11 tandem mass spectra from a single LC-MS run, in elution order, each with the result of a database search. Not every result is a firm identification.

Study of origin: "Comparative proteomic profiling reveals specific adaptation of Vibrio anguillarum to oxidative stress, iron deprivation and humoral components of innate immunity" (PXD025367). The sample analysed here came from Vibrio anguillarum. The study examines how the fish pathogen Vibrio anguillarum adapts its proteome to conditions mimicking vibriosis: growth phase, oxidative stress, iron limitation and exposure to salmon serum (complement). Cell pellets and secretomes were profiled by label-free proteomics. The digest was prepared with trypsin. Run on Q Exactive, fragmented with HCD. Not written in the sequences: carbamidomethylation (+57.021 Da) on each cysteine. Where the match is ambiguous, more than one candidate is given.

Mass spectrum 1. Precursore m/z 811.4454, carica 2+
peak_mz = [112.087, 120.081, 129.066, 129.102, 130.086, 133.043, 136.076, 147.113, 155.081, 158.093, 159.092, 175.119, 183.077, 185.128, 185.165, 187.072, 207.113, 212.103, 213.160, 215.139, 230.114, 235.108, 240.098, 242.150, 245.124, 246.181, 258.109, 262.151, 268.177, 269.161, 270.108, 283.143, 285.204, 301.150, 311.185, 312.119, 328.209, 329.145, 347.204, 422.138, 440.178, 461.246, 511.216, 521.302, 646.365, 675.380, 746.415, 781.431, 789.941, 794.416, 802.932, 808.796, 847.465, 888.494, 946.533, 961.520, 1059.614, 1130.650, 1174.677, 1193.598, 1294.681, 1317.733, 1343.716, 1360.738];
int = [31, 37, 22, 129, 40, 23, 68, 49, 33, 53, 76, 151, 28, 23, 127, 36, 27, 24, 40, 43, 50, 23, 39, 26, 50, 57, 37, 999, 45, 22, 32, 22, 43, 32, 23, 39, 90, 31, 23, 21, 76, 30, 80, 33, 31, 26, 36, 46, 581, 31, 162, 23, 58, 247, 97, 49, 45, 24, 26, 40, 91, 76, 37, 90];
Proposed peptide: unidentified

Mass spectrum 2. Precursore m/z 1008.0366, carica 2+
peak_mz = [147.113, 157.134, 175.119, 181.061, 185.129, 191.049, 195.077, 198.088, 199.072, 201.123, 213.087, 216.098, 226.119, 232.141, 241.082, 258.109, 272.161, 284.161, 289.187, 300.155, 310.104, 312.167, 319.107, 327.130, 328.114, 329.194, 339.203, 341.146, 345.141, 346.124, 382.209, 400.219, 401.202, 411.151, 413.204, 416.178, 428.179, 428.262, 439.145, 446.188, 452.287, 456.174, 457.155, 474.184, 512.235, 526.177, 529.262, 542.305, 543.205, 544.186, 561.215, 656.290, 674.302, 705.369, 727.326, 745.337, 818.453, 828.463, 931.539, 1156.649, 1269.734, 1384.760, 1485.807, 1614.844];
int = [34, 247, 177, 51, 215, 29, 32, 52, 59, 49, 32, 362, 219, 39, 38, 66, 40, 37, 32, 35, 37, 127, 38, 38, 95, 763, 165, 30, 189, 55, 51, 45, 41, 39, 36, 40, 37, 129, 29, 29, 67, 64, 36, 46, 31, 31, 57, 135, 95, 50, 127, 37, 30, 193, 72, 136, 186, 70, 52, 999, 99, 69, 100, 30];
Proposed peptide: AISQETDIPQILYNVPGR isolated at M+1 [99%]
Monoisotopic mass: 2013.0531 Da | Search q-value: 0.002 | Protein: 4-hydroxy-tetrahydrodipicolinate synthase (dapA, A0AAW4BAA5)
Annotation: 157.134 -> a2+; 175.119 -> y1+; 185.129 -> b2+; 198.088 -> int(SQ-H2O); 201.123 -> int(IS); 216.098 -> int(SQ); 226.119 -> int(PQ); 232.141 -> y2+; 258.109 -> int(QE); 272.161 -> b3+; 312.167 -> y3-NH3+; 327.130 -> int(SQE-H2O); 328.114 -> int(ETD-H2O); 329.194 -> y3+; 339.203 -> int(IPQ); 345.141 -> int(SQE); 346.124 -> int(ETD); 382.209 -> b4-H2O+; 400.219 -> b4+; 428.262 -> y4+; 446.188 -> int(SQET); 452.287 -> int(IPQI); 474.184 -> int(QETD); 512.235 -> b5-NH3+; 529.262 -> b5+; 542.305 -> y5+; 705.369 -> y6+; 727.326 -> b7-H2O+; 745.337 -> b7+; 818.453 -> y7+; 931.539 -> y8+; 1156.649 -> y10+; 1269.734 -> y11+; 1384.760 -> y12+; 1485.807 -> y13+; 1614.844 -> y14+

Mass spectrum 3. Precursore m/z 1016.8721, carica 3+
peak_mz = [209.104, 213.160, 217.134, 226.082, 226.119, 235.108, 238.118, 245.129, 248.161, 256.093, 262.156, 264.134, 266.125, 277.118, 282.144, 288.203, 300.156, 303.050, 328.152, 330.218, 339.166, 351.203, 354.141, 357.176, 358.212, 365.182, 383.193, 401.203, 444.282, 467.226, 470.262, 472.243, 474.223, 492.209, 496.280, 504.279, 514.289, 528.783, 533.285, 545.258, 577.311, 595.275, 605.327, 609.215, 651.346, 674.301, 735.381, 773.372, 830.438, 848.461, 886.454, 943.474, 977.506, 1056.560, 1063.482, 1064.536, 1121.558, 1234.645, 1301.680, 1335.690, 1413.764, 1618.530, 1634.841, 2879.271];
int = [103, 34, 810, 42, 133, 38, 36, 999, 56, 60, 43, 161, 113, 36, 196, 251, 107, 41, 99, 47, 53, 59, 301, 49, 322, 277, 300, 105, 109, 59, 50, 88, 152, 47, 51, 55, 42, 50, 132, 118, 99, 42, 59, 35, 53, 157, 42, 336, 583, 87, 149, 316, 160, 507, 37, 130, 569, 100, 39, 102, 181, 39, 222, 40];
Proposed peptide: AHHQAEVLGLPFLPTTTIGSFPQTSEIR isolated at M+1 [99%]
Monoisotopic mass: 3046.5876 Da | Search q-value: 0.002 | Protein: 5-methyltetrahydropteroyltriglutamate--homocysteine methyltransferase (metE, A0A289GBF6)
Annotation: 209.104 -> b2+; 213.160 -> int(VL); 217.134 -> int(PF-CO); 226.119 -> int(PQ); 235.108 -> int(SF); 245.129 -> int(PF); 266.125 -> int(HQ); 282.144 -> int(AEV-H2O); 288.203 -> y2+; 300.156 -> int(AEV); 328.152 -> b3-H2O+; 358.212 -> int(LPF); 401.203 -> int(PTTT); 472.243 -> b9++; 474.223 -> b4+; 504.279 -> y4+; 514.289 -> int(PTTTI); 528.783 -> b10++; 545.258 -> b5+; 577.311 -> b11++; 605.327 -> y5+; 674.301 -> b6+; 773.372 -> b7+; 830.438 -> y7+; 886.454 -> b8+; 943.474 -> b9+; 977.506 -> y8+; 1056.560 -> b10+; 1064.536 -> y9+; 1121.558 -> y10+; 1234.645 -> y11+; 1335.690 -> y12+; 1413.764 -> b13+; 1634.841 -> y15+

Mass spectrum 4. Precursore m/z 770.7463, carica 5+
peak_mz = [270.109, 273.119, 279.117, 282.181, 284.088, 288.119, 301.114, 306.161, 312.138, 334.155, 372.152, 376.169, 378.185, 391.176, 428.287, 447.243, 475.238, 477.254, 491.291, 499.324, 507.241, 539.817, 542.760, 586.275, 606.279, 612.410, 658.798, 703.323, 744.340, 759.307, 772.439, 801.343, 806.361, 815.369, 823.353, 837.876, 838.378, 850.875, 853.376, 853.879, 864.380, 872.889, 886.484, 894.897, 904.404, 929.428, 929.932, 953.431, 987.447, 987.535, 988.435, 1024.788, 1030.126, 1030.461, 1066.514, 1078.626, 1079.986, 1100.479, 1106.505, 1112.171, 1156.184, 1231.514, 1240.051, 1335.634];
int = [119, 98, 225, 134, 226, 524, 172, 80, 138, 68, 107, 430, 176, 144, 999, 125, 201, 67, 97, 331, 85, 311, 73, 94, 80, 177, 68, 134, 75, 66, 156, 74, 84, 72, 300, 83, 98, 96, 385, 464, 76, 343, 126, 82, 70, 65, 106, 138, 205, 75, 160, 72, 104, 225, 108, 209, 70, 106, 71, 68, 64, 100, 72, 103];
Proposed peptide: unassigned

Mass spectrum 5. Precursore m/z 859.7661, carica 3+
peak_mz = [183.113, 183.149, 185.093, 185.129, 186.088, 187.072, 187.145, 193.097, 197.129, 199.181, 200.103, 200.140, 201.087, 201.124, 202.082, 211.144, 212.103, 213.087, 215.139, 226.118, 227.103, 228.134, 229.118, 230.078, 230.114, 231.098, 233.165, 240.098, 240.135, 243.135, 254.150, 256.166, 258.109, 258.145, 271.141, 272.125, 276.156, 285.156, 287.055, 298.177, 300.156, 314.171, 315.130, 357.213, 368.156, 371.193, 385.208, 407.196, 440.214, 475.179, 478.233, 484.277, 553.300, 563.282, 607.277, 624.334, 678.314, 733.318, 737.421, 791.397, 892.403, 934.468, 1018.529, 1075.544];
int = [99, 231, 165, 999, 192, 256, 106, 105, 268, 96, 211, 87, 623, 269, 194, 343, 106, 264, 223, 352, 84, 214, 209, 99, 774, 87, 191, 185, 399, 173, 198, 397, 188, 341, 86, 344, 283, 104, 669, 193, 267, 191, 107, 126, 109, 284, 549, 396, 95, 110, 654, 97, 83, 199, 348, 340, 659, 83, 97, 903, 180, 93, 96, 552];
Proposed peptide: AIAQ[+0.9840]VGTISANSDSSVGNIIAEAMEK [90%]
Monoisotopic mass: 2576.2640 Da | Error: +4.8 ppm | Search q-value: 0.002
Annotation: 185.129 -> b2+; 256.166 -> b3+; 258.145 -> y2-H2O+; 271.141 -> int(VGN); 272.125 -> int(AEA); 276.156 -> y2+; 285.156 -> int(GNI); 300.156 -> int(AQ[+0.9840]V); 314.171 -> int(IAQ[+0.9840]); 357.213 -> a4+; 385.208 -> b4+; 407.196 -> y3+; 478.233 -> y4+; 484.277 -> b5+; 607.277 -> y5+; 624.334 -> b7-H2O+; 678.314 -> y6+; 737.421 -> b8-H2O+; 791.397 -> y7+; 1018.529 -> y9+; 1075.544 -> y10+

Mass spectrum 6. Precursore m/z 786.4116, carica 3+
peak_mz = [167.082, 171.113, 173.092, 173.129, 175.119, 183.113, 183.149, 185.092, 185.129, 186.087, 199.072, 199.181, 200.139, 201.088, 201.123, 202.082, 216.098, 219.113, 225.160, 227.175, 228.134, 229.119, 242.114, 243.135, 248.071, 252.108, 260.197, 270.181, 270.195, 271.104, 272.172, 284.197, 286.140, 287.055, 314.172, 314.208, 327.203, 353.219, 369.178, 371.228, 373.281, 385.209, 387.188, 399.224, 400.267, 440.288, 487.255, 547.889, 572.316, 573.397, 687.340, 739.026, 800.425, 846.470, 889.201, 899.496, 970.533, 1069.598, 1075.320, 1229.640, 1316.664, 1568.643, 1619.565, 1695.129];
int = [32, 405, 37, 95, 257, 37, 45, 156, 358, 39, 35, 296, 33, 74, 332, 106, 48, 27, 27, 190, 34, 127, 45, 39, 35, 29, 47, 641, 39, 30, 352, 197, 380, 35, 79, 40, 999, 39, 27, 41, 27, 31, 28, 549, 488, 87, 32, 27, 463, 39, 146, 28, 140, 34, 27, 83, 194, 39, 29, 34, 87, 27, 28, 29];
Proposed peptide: [+43.0058]-IIGIDLGTTNSCVAVLDGDKPR [85%]
Monoisotopic mass: 2356.2057 Da | Error: +3.1 ppm | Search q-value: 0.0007 | Protein: Chaperone protein DnaK (dnaK, A0AAW4BBY5)
Annotation: 171.113 -> int(IG); 175.119 -> y1+; 201.123 -> int(ID-CO); 202.082 -> int(NS); 216.098 -> int(TN); 229.119 -> int(ID); 248.071 -> int(SC); 270.181 -> b2+; 272.172 -> y2+; 284.197 -> int(IGI); 286.140 -> int(GID); 327.203 -> b3+; 385.209 -> int(VLDG); 387.188 -> int(DLGT); 399.224 -> int(IGID); 400.267 -> y3+; 440.288 -> b4+; 572.316 -> y5+; 687.340 -> y6+; 800.425 -> y7+; 899.496 -> y8+; 970.533 -> y9+; 1069.598 -> y10+; 1229.640 -> y11+; 1316.664 -> y12+

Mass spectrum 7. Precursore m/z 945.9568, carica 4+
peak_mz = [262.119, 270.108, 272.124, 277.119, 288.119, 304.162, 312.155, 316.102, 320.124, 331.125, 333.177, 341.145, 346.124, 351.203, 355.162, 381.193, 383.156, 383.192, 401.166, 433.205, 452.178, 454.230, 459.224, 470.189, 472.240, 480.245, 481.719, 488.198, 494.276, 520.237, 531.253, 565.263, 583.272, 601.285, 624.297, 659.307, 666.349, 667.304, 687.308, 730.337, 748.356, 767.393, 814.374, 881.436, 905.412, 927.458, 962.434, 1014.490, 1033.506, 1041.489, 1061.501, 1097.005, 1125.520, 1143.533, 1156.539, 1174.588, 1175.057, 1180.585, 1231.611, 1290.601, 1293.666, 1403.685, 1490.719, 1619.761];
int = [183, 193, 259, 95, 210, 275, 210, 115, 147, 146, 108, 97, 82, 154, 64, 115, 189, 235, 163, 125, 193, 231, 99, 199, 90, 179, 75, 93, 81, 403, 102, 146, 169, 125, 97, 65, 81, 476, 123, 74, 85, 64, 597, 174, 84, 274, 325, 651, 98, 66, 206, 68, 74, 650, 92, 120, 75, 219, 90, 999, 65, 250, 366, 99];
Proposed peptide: RASENEFAGVLGYTEDAVVSQ[+0.9840]DFIGEINTSVFDAK isolated at M+1 [55%]; alternatively RASENEFAGVLGYTEDAVVSQDFIGEINTSVFDAK isolated at M+2 [35%]
A deamidated peptide is hard to tell from a heavier isotope of the unmodified one.
Annotation, assuming the first: 333.177 -> y3+; 480.245 -> y4+; 481.719 -> b9++; 531.253 -> b10++; 659.307 -> a6+; 666.349 -> y6+; 687.308 -> b6+; 748.356 -> b14++; 767.393 -> y7+; 881.436 -> y8+; 905.412 -> b8+; 962.434 -> b9+; 1033.506 -> a10+; 1061.501 -> b10+; 1174.588 -> b11+; 1180.585 -> y11+; 1231.611 -> b12+; 1293.666 -> y12+

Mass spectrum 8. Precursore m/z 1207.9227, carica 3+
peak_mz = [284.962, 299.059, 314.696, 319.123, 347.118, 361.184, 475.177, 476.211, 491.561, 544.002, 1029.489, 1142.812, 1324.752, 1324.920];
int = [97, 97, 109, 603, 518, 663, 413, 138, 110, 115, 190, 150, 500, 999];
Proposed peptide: CWQLGEANPIAFIHDVGAGGISNALPELVDDGER isolated at M+1 [50%]
Annotation: 319.123 -> a2+; 347.118 -> b2+; 361.184 -> y3+; 475.177 -> b3+; 476.211 -> y4+; 1029.489 -> y9+

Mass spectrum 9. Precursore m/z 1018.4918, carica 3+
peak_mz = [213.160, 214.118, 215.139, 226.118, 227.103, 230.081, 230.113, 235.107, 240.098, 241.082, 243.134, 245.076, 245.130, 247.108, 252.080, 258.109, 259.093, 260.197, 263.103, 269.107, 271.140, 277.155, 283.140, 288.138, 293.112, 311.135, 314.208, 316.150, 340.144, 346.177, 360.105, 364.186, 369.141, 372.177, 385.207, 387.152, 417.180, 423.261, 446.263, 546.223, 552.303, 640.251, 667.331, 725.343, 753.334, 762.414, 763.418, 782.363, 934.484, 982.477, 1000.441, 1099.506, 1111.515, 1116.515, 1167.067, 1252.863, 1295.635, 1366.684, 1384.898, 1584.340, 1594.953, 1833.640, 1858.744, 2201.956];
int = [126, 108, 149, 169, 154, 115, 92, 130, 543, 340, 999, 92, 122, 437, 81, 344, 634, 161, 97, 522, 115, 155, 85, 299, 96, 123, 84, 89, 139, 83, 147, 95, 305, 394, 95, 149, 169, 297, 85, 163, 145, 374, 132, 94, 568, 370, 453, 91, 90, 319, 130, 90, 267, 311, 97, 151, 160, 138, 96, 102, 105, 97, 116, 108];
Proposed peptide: MHADNAIYTVIEEQAAALESLDDEYLK isolated at M+1 [98%]
Monoisotopic mass: 3051.4383 Da | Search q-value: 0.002 | Protein: Phosphoenolpyruvate-protein phosphotransferase (ptsI, A0ABD4QV93)
Annotation: 214.118 -> int(AAA); 260.197 -> y2+; 269.107 -> b2+; 271.140 -> int(QAA); 314.208 -> int(TVI); 316.150 -> int(SLD); 340.144 -> b3+; 346.177 -> int(YTV-H2O); 360.105 -> int(DDE); 364.186 -> int(YTV); 369.141 -> int(EEQ-H2O); 372.177 -> int(IEE); 385.207 -> int(AALE); 387.152 -> int(EEQ); 423.261 -> y3+; 552.303 -> y4+; 640.251 -> b6+; 667.331 -> y5+; 725.343 -> a7+; 753.334 -> b7+; 782.363 -> y6+; 982.477 -> y8+; 1111.515 -> y9+; 1116.515 -> b10+; 1295.635 -> y11+; 1366.684 -> y12+

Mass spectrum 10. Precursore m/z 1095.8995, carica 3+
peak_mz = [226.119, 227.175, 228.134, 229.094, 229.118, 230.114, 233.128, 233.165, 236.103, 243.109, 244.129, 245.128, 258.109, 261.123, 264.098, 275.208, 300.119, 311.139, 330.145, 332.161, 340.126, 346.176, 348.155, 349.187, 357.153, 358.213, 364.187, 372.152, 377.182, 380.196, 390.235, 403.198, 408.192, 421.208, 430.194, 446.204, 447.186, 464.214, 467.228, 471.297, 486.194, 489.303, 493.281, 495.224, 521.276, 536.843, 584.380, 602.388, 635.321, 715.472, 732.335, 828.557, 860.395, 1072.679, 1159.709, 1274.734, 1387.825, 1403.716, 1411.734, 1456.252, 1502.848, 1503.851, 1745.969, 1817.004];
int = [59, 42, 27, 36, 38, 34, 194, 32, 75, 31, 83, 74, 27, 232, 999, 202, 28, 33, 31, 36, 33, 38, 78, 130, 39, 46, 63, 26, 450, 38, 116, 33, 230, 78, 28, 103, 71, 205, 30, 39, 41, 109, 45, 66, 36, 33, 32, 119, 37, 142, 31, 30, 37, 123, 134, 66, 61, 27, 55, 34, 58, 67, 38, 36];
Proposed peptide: [+43.0058]-GYLSPYFINNQEAGSVDLDSPFILLVDKK [90%]
Monoisotopic mass: 3284.6605 Da | Error: +4.9 ppm | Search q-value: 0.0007
Annotation: 227.175 -> int(IL); 228.134 -> int(IN); 229.094 -> int(NN); 229.118 -> int(DL); 230.114 -> int(QE-CO); 233.128 -> int(PY-CO); 236.103 -> a2+; 243.109 -> int(NQ); 244.129 -> int(DK); 245.128 -> int(PF); 258.109 -> int(QE); 261.123 -> int(PY); 264.098 -> b2+; 275.208 -> y2+; 300.119 -> int(DSP); 311.139 -> int(YF); 330.145 -> int(SPY-H2O); 332.161 -> int(SPF); 346.176 -> int(YLS-H2O); 348.155 -> int(SPY); 349.187 -> a3+; 357.153 -> int(NNQ); 358.213 -> int(PFI); 364.187 -> int(YLS); 372.152 -> int(NQE); 377.182 -> b3+; 390.235 -> y3+; 408.192 -> int(PYF); 446.204 -> b4-H2O+; 447.186 -> int(DSPF); 464.214 -> b4+; 471.297 -> y4-H2O+; 486.194 -> int(NNQE); 489.303 -> y4+; 495.224 -> int(SPYF); 521.276 -> int(PYFI); 536.843 -> y9++; 584.380 -> y5-H2O+; 602.388 -> y5+; 635.321 -> int(PYFIN); 715.472 -> y6+; 828.557 -> y7+; 1072.679 -> y9+; 1159.709 -> y10+; 1274.734 -> y11+; 1387.825 -> y12+; 1411.734 -> y25++; 1502.848 -> y13+; 1503.851 -> y13+ isotope; 1745.969 -> y16+; 1817.004 -> y17+

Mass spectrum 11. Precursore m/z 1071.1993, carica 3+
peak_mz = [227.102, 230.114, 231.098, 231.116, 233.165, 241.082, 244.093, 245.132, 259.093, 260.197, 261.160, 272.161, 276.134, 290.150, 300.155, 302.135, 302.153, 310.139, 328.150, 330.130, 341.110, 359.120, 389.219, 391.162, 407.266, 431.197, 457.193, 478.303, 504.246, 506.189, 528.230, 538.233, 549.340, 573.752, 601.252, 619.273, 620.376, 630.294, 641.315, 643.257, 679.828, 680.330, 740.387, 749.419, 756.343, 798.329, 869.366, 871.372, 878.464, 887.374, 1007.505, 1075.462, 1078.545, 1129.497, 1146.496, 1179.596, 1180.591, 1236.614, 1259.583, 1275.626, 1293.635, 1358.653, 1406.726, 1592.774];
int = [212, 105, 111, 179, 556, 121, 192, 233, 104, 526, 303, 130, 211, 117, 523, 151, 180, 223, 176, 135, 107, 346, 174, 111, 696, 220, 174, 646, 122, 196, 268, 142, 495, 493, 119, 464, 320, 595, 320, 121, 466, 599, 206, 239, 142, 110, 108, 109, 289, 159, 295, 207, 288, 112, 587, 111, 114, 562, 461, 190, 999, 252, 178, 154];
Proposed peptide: LFQDDPETEAIVM[+15.9949]IGEIGGTAEEEAAAFIK isolated at M+1 [90%]
Monoisotopic mass: 3209.5326 Da | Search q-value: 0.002 | Protein: Succinate--CoA ligase [ADP-forming] subunit alpha (sucD, A0A191W592)
Annotation: 227.102 -> int(PE); 230.114 -> int(GTA); 231.098 -> int(ET); 233.165 -> a2+; 241.082 -> int(EE-H2O); 244.093 -> int(QD); 259.093 -> int(EE); 260.197 -> y2+; 261.160 -> b2+; 276.134 -> int(FQ); 290.150 -> int(AAF); 300.155 -> int(IGE); 302.135 -> int(TEA); 310.139 -> int(PET-H2O); 328.150 -> int(PET); 330.130 -> int(AEE); 359.120 -> int(QDD); 389.219 -> b3+; 391.162 -> int(FQD); 407.266 -> y3+; 457.193 -> int(PETE); 478.303 -> y4+; 504.246 -> b4+; 506.189 -> int(FQDD); 528.230 -> int(PETEA); 549.340 -> y5+; 619.273 -> b5+; 620.376 -> y6+; 641.315 -> int(PETEAI); 749.419 -> y7+; 878.464 -> y8+; 1007.505 -> y9+; 1075.462 -> b9+; 1078.545 -> y10+; 1146.496 -> b10+; 1179.596 -> y11+; 1180.591 -> y11+ isotope; 1236.614 -> y12+; 1259.583 -> b11+; 1275.626 -> y13-H2O+; 1293.635 -> y13+; 1358.653 -> b12+; 1406.726 -> y14+; 1592.774 -> y16+